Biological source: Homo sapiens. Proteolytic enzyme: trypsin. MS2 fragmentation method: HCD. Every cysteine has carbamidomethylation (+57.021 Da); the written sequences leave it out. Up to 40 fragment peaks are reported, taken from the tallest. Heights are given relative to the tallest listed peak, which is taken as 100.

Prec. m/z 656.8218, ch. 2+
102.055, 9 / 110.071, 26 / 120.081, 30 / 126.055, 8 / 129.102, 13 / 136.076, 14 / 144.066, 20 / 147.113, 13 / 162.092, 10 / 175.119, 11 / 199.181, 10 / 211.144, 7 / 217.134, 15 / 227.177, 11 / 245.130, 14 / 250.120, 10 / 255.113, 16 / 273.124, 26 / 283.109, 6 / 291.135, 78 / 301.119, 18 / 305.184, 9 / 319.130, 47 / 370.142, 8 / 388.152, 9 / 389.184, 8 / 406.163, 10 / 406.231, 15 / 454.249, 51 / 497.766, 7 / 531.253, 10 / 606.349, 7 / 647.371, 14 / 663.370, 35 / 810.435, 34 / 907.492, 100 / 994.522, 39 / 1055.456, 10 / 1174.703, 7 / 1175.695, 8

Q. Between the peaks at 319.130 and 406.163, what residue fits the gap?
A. Spacing 87.033 -> serine (S), residue mass 87.032.

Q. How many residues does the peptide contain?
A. A total of 12 residues.

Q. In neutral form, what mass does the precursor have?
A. That works out to 1311.629 Da: (m/z − 1.00728) × 2.

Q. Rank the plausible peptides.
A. [Acetyl]-EFSPFGSITSAK (confident)

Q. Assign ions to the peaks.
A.
102.055 → imm(E)
120.081 → imm(F)
129.102 → y1-H2O
144.066 → a1
147.113 → y1
217.134 → int. PF-CO
245.130 → int. PF
291.135 → a2
301.119 → b2-H2O
305.184 → y3
319.130 → b2
388.152 → b3-H2O
389.184 → int. SPFG
406.163 → b3
406.231 → y4
454.249 → y9(2+)
497.766 → y10(2+)
606.349 → y6
663.370 → y7
810.435 → y8
907.492 → y9
994.522 → y10